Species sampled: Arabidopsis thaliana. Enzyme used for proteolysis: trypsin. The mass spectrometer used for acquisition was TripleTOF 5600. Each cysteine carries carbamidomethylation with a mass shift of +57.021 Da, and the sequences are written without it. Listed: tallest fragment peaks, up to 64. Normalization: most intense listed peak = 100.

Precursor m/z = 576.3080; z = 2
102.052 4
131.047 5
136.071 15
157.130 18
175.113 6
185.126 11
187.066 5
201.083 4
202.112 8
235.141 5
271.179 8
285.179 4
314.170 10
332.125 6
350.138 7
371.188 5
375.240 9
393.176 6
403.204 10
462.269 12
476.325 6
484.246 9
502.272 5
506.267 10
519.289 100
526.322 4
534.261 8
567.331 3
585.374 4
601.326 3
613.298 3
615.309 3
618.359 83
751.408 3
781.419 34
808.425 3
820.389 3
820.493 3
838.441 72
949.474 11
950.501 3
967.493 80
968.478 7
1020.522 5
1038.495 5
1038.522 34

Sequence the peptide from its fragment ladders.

Precursor m/z = 576.3080, charge = 2+, neutral mass = 1150.601 Da.

The y series goes from the C-terminus, and its starting value is water plus a proton (19.018):
y 375.240: +356.222 = an unassigned stretch
y 462.269: +87.029 = S
y 519.289: +57.020 = G
y 618.359: +99.070 = V
y 781.419: +163.060 = Y
y 838.441: +57.022 = G
y 967.493: +129.052 = E
y 1038.522: +71.029 = A
Intact peptide (MH+) less the final y ion: 113.09 = L/I

Series: b; read from: N-terminus; start: a proton (1.007):
b2 185.126: +184.119 = perhaps A + L/I (order unknown)
b3 314.170: +129.044 = E
b4 371.188: +57.018 = G
b5 534.261: +163.073 = Y

So far the sequence reads LAEGYVGS[356.222 Da], with masses in place of the unread parts. Leu and Ile weigh the same, so both are written L.

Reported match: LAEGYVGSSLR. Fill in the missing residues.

The gap of 356.222 is SLR, calculated 356.217.
Its calculated mass is 1150.598 Da, and the precursor gives 1150.601.

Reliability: 99%
Fragment ions: 375.240 [y3] | 462.269 [y4] | 519.289 [y5] | 618.359 [y6] | 781.419 [y7] | 838.441 [y8] | 967.493 [y9] | 484.246 [y9²⁺] | 1038.522 [y10] | 185.126 [b2] | 314.170 [b3] | 371.188 [b4] | 534.261 [b5] | 271.179 [y2-NH3] | 502.272 [y5-NH3] | 601.326 [y6-NH3] | 949.474 [y9-H2O] | 1020.522 [y10-H2O] | 615.309 [b6-H2O] | 157.130 [a2] | 332.125 [EGY-H2O internal] | 350.138 [EGY internal]